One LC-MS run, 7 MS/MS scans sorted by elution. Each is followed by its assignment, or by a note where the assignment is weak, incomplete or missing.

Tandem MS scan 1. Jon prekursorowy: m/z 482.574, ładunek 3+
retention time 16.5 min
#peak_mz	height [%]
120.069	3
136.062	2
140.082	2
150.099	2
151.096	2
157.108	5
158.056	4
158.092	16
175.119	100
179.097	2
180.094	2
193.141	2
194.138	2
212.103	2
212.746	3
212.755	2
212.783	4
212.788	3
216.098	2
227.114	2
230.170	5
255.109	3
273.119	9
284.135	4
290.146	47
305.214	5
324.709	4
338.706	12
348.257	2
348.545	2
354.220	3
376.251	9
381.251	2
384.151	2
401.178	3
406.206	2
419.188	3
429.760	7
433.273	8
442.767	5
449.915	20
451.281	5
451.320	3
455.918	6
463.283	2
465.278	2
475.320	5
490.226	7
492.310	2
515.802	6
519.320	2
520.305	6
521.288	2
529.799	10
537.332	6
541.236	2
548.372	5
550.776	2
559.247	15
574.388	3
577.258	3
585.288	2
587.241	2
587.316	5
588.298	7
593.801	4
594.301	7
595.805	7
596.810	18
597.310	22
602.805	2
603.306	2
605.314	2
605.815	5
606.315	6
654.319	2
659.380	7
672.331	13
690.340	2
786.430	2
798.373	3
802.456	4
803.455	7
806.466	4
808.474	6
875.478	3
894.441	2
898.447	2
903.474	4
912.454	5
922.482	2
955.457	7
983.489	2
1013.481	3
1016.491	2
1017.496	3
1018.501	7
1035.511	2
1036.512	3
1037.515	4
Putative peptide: [TMTpro]-AGSRLS[Phospho]AEDR
Match confidence: near certain
Calculated monoisotopic mass: 1444.6996 Da; Source protein: Syntaxin-12 (Stx12, Q9ER00); Neutral mass: 1444.700 Da
Annotation:
175.119  y1
290.146  y2
449.915  precursor-H3PO4 3+
158.092  y1-NH3
559.247  y5-H3PO4
672.331  y6-H3PO4
338.706  b4 2+
529.799  b8-H3PO4 2+
376.251  b1
273.119  y2-NH3
433.273  b2
659.380  b4-NH3
490.226  y4
429.760  b6-H3PO4 2+
520.305  b3
305.214  cleaved tag
587.316  b9-H3PO4 2+
157.108  y1-H2O
419.188  y3
401.178  y3-H2O
465.278  b7-H3PO4 2+
348.257  a1
492.310  a3

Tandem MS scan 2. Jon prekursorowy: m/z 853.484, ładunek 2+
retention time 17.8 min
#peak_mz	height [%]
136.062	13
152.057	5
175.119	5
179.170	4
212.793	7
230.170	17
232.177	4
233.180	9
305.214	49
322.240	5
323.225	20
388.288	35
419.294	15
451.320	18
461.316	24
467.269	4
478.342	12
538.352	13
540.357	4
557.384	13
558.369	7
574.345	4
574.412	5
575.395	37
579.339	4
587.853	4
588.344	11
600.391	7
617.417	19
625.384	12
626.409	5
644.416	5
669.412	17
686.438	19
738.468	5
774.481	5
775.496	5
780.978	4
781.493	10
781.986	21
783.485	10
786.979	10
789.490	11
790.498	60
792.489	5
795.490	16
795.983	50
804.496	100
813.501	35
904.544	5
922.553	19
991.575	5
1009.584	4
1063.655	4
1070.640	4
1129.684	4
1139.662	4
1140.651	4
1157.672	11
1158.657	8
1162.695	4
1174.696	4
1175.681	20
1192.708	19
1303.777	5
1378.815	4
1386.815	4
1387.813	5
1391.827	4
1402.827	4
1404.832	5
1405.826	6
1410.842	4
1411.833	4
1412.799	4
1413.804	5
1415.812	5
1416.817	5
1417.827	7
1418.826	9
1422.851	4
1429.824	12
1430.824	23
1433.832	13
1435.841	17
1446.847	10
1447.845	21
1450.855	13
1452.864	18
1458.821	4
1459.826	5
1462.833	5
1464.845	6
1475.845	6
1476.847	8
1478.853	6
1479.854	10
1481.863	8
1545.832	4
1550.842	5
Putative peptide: [TMTpro]-RRS[Phospho]PSLSSK[TMTpro]
Match confidence: near certain
Calculated monoisotopic mass: 1704.9533 Da; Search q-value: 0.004; Source protein: Serine/arginine repetitive matrix protein 1 (Srrm1, Q52KI8); Neutral mass: 1704.953 Da
Annotation:
804.496  precursor-H3PO4 2+
305.214  cleaved tag
461.316  b1
617.417  b2
686.438  b3-H3PO4
922.553  y6
451.320  y1
538.352  y2
625.384  y3
1157.672  b8-H3PO4
783.485  b4-H3PO4
600.391  b2-NH3
991.575  y7-H3PO4
738.468  y4
904.544  y6-H2O
1070.640  b7-H3PO4
579.339  b8-H3PO4 2+
574.345  y8-H3PO4 2+

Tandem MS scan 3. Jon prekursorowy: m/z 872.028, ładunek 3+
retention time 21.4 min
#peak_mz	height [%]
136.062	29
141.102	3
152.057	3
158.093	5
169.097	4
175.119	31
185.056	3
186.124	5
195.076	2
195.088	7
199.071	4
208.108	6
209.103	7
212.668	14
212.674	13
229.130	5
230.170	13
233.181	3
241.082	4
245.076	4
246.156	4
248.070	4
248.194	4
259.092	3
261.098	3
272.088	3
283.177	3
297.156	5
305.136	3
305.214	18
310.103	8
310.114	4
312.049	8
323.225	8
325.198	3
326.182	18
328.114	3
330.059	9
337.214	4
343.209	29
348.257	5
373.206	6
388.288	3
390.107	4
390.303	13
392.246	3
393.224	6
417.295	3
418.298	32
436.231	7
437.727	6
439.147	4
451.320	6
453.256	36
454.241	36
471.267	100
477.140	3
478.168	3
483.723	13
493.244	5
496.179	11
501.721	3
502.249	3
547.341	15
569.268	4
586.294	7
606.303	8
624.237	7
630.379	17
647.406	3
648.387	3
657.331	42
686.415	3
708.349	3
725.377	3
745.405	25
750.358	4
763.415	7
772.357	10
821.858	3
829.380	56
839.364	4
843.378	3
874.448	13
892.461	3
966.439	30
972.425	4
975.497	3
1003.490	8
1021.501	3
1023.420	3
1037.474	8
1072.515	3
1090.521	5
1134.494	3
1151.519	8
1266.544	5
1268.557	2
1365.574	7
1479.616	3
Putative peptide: [TMTpro]-IET[Phospho]DEESC[Carbamidomethyl]DNAHGDADQPAR
Match confidence: near certain
Calculated monoisotopic mass: 2613.0611 Da; Source protein: Remodeling and spacing factor 1 (Rsf1, E9PWW9); Neutral mass: 2613.062 Da
Annotation:
471.267  y4
829.380  y8
657.331  y6
453.256  y4-H2O
454.241  y4-NH3
418.298  b1
175.119  y1
966.439  y9
343.209  y3
745.405  b4-H3PO4
305.214  cleaved tag
326.182  y3-NH3
630.379  b3-H3PO4
547.341  b2
390.303  a1
874.448  b5-H3PO4
483.723  y9 2+
772.357  y7
1003.490  b6-H3PO4
1151.519  y11
1037.474  y10
209.103  int AH
195.088  int HG
1365.574  b9-H3PO4
586.294  y5
297.156  int QPA
1090.521  b7-H3PO4
158.093  y1-NH3
229.130  y2-NH3
1266.544  y12
246.156  y2
390.107  int C[Carbamidomethyl]DN
169.097  int PA
245.076  int DE
248.070  int SC[Carbamidomethyl]
972.425  b5
310.114  int HGD
241.082  int EE-H2O
839.364  precursor-H3PO4 3+
569.268  y5-NH3
141.102  int PA-CO
477.140  int SC[Carbamidomethyl]DN
843.378  b4
1479.616  b10-H3PO4
1134.494  y11-NH3
259.092  int EE
1023.420  b16-H3PO4 2+
325.198  y3-H2O

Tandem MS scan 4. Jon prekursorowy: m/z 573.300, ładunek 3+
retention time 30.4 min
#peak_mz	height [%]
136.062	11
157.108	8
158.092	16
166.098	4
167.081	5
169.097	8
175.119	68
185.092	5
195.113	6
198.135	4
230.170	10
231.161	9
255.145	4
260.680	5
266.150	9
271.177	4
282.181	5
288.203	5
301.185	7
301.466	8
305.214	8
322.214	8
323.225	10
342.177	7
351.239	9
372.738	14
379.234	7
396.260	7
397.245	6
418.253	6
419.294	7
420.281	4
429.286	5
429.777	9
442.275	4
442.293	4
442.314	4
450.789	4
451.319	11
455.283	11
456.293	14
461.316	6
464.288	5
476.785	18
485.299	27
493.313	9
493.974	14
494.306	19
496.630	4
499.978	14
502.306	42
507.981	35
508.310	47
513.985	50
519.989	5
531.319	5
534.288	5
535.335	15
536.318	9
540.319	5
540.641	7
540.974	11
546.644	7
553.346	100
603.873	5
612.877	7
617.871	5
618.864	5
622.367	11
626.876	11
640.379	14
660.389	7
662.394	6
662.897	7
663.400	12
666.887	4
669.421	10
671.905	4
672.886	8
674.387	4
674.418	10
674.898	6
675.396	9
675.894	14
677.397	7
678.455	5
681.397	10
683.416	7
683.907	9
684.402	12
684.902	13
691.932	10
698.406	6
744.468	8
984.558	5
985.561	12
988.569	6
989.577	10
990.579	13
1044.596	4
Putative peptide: [TMTpro]-RSLT[Phospho]RS[Phospho]PPAIR
Match confidence: likely
Could also be: [TMTpro]-RS[Phospho]LTRS[Phospho]PPAIR [long shot]
Source protein: Serine/arginine repetitive matrix protein 2 (Srrm2, Q8BTI8); Neutral mass: 1716.878 Da
Annotation for the first candidate:
553.346  y5
175.119  y1
158.092  y1-NH3
372.738  b4-H3PO4 2+
456.293  y4
622.367  y6-H3PO4
540.974  precursor-H3PO4 3+ 13C
231.161  b1 2+
266.150  int PPA
536.318  y5-NH3
744.468  b4-H3PO4
157.108  y1-H2O
322.214  b3-H2O 2+
305.214  cleaved tag
540.641  precursor-H3PO4 3+
379.234  int PPAI
461.316  b1
534.288  b6-H3PO4 2+
531.319  b2-NH3
288.203  y2
282.181  int PAI
450.789  b5-H3PO4 2+
271.177  y2-NH3

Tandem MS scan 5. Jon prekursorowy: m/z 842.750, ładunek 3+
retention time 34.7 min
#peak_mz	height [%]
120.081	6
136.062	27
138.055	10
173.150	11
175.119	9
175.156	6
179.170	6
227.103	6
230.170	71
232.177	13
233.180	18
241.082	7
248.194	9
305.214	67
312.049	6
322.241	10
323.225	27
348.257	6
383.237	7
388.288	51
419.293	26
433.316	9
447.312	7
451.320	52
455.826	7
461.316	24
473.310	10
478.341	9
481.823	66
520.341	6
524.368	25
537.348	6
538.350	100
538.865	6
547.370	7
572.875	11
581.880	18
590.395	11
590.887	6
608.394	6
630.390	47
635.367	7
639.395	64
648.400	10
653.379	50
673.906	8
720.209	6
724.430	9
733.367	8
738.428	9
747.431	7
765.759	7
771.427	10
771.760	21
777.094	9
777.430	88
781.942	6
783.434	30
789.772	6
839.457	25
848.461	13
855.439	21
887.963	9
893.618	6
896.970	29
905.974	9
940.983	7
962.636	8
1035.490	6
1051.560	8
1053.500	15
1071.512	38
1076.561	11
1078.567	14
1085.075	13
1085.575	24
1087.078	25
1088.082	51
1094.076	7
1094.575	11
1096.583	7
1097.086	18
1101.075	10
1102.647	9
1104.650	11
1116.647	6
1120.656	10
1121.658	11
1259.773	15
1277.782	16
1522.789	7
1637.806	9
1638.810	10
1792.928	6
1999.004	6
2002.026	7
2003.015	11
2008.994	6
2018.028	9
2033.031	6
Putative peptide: [TMTpro]-RK[TMTpro]S[Phospho]LSDS[Phospho]ESDDSK[TMTpro]
Match confidence: long shot
Could also be: [TMTpro]-RK[TMTpro]SLS[Phospho]DS[Phospho]ESDDSK[TMTpro] [long shot]; [TMTpro]-RK[TMTpro]S[Phospho]LSDSES[Phospho]DDSK[TMTpro] [long shot]; [TMTpro]-RK[TMTpro]SLS[Phospho]DSES[Phospho]DDSK[TMTpro] [long shot]
Source protein: Chromobox protein homolog 3 (Cbx3, P23198); Neutral mass: 2525.228 Da
Annotation for the first candidate:
538.350  y2
305.214  cleaved tag
481.823  b3-H3PO4 2+
639.395  b6-H3PO4 2+
451.320  y1
653.379  y3
461.316  b1
855.439  y5
581.880  b5-H3PO4 2+
1277.782  b6-H3PO4
1053.500  y7-H3PO4
433.316  a1
962.636  b3-H3PO4
447.312  b2 2+
635.367  y3-H2O
520.341  y2-H2O
893.618  b2

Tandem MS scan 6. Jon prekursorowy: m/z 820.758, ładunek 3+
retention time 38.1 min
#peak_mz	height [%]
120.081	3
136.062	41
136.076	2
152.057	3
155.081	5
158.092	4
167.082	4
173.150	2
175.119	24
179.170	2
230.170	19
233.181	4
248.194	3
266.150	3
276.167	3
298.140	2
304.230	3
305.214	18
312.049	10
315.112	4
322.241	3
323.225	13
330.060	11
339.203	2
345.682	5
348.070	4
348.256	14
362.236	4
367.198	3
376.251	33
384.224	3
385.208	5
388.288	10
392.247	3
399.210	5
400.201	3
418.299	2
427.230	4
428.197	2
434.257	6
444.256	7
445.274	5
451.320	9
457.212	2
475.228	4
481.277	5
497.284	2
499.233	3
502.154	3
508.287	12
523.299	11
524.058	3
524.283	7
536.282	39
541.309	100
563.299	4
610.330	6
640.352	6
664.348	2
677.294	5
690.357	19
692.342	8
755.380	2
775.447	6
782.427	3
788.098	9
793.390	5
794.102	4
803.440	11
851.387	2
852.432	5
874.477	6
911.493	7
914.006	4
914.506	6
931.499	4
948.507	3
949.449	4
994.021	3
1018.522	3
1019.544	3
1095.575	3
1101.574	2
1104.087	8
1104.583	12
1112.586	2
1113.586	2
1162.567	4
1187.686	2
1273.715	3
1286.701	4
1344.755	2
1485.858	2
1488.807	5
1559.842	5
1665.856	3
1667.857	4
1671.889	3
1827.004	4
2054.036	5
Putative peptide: [TMTpro]-AC[Carbamidomethyl]PGLAGSASGSK[TMTpro]S[Phospho]PPATR
Match confidence: very likely
Calculated monoisotopic mass: 2459.2489 Da; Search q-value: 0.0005; Source protein: Protein capicua homolog (Cic, Q924A2); Neutral mass: 2459.252 Da
Annotation:
541.309  y5
536.282  b2
376.251  b1
175.119  y1
690.357  b4
305.214  cleaved tag
348.256  a1
508.287  a2
803.440  b5
523.299  y5-H2O
788.098  precursor-H3PO4 3+
524.283  y5-NH3
911.493  b14-H3PO4 2+
444.256  y4
775.447  a5
874.477  b6
914.506  y17-H3PO4 2+ 13C
610.330  y6-H3PO4
1488.807  y13-H3PO4
155.081  int PG
1559.842  y14-H3PO4
914.006  y17-H3PO4 2+
315.112  int C[Carbamidomethyl]PG
158.092  y1-NH3
1827.004  y17-H3PO4
427.230  y4-NH3
931.499  b7
994.021  y18-H3PO4 2+
1273.715  y10-H3PO4
266.150  int PPA
276.167  y2
1018.522  b8
367.198  int PPAT
1344.755  y11-H3PO4
339.203  int PGLA
428.197  int C[Carbamidomethyl]PGL

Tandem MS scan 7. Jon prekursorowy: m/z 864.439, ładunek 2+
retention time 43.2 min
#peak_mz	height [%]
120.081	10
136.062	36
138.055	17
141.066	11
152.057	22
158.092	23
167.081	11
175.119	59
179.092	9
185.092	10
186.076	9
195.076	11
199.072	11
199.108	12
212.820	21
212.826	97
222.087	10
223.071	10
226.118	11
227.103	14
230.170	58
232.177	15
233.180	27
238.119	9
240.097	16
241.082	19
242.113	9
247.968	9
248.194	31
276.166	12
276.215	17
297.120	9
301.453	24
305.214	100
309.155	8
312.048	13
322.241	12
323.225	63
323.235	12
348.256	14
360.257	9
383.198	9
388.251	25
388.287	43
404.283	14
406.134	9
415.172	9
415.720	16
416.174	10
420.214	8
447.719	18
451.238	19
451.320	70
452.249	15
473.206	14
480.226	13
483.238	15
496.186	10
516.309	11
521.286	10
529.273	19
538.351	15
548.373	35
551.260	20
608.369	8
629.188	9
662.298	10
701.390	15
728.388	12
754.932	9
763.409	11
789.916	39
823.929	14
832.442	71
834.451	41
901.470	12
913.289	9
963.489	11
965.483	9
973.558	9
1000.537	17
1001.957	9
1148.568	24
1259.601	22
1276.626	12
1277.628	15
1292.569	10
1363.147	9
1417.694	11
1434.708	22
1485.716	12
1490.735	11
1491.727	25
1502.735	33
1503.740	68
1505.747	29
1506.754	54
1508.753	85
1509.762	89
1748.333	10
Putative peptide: [TMTpro]-M[Oxidation]QGQEAVLAMSSR
Match confidence: very likely
Calculated monoisotopic mass: 1726.8667 Da; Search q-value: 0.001; Source protein: Splicing factor 3B subunit 3 (Sf3b3, Q921M3); Neutral mass: 1726.863 Da
Annotation:
305.214  cleaved tag
832.442  precursor-CH4SO 2+
175.119  y1
834.451  y8
1148.568  y11
158.092  y1-NH3
1259.601  y12-NH3
551.260  y5
1000.537  b7-CH4SO
1277.628  y12 13C
452.249  b1
701.390  b4-CH4SO
480.226  y4
1276.626  y12
901.470  b6-CH4SO
763.409  y7
963.489  y9
516.309  b2-CH4SO
965.483  b6

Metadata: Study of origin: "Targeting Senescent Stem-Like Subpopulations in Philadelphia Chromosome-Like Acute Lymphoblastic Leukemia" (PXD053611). Taxon: Mus musculus. Sample conditions: run type: fraction series; material: leukemia cells from xenograft; health: CRLF2-rearranged Ph-like B-cell acute lymphoblastic leukemia; treatment: ruxolitinib in vivo; extract: TiO2 phosphopeptide enrichment; mixed channels: ruxolitinib 0, 3, 7, 28, 56 days in two xenograft models; fraction: 2. Digestion of the proteins employed trypsin. MS2 spectra: HCD, acquired on Q Exactive HF.